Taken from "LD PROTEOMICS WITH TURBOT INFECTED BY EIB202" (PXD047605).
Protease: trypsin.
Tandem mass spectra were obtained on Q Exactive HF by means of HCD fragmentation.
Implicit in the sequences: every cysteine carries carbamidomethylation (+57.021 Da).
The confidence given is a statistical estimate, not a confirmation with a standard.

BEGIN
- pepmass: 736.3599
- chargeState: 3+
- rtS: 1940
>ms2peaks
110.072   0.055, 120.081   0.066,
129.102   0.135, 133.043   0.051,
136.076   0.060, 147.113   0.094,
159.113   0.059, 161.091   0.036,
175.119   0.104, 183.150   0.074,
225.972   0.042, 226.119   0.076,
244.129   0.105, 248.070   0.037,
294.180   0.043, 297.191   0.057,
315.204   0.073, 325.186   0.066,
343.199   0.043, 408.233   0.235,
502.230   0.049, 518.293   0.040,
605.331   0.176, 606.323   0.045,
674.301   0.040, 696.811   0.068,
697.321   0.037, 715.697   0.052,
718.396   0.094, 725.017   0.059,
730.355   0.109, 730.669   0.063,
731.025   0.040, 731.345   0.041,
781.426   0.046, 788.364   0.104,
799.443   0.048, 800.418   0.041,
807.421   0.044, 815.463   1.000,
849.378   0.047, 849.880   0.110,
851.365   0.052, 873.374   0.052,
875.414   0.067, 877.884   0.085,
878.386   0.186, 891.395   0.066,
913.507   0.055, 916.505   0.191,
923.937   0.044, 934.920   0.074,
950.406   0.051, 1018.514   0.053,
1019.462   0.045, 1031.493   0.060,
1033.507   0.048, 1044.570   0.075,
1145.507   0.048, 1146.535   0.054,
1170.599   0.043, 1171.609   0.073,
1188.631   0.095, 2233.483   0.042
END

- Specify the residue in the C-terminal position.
  Arginine (R)

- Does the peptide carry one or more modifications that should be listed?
  No reportable modification.

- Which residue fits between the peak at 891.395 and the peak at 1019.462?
  The separation is 128.067, consistent with glutamine (Q) at residue mass 128.059.

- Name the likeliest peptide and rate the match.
  VGSVSCEATQGSQTPLSETLR [99%]

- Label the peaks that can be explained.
  129.102 a2; 133.043 immonium C(cam); 175.119 y1; 226.119 b3-H2O; 244.129 b3; 248.070 int. SC; 315.204 a4; 325.186 b4-H2O; 343.199 b4; 408.233 y7++; 518.293 y4; 605.331 y5; 718.396 y6; 730.355 p-H2O+++; 730.669 p-NH3+++; 800.418 y15-H2O++; 815.463 y7; 873.374 b9-H2O; 891.395 b9; 916.505 y8; 923.937 y17-H2O++; 1019.462 b10; 1044.570 y9; 1145.507 b12-H2O; 1170.599 y11-H2O; 1171.609 y11-NH3; 1188.631 y11

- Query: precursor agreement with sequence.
  Expected m/z 736.3585; deviation +1.9 ppm.